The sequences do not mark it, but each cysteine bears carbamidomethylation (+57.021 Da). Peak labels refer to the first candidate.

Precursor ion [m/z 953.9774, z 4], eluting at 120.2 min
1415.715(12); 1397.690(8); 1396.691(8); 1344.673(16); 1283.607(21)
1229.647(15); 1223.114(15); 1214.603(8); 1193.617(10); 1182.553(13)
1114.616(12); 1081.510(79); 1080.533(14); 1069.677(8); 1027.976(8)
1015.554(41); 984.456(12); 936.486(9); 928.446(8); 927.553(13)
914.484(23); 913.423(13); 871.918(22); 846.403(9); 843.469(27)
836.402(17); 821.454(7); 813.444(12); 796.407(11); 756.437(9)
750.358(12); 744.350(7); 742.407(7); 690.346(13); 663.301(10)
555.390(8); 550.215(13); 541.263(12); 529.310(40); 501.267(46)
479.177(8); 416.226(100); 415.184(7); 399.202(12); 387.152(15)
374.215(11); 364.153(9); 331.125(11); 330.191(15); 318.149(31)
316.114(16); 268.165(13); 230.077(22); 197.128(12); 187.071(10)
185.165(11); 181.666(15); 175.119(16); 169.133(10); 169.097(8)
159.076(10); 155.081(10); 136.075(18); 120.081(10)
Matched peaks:
* 136.075 = immonium Y
* 175.119 = y1
* 230.077 = b2
* 331.125 = b3
* 364.153 = internal-YEA
* 399.202 = y4-NH3
* 415.184 = internal-LADD
* 416.226 = y4
* 479.177 = internal-ADYE
* 529.310 = y5
* 756.437 = y7
* 843.469 = y8
* 846.403 = b17-H2O++
* 1015.554 = y10
* 1027.976 = b20-H2O++
* 1114.616 = y11
* 1193.617 = y23-NH3++
* 1229.647 = y12
* 1344.673 = y13
* 1397.690 = y14-H2O
* 1415.715 = y14
Rank 1: DNTPSGSTVATHELIADYEAIVLADDVTASNILPSGR
Match confidence: highly likely
Mods: none | Monoisotopic mass: 3811.8752 Da | Precursor error: +1.4 ppm | Share of listed intensity explained: 39% | Cleavages seen: 12 of 36 | Protein's organism: Mycobacterium tuberculosis | Precursor neutral mass: 3811.880 Da

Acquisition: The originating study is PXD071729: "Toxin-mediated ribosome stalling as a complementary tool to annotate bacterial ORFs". Source organism: Mycobacterium tuberculosis H37Rv. The peptides come from proteins digested with trypsin. MS instrument: Orbitrap Eclipse.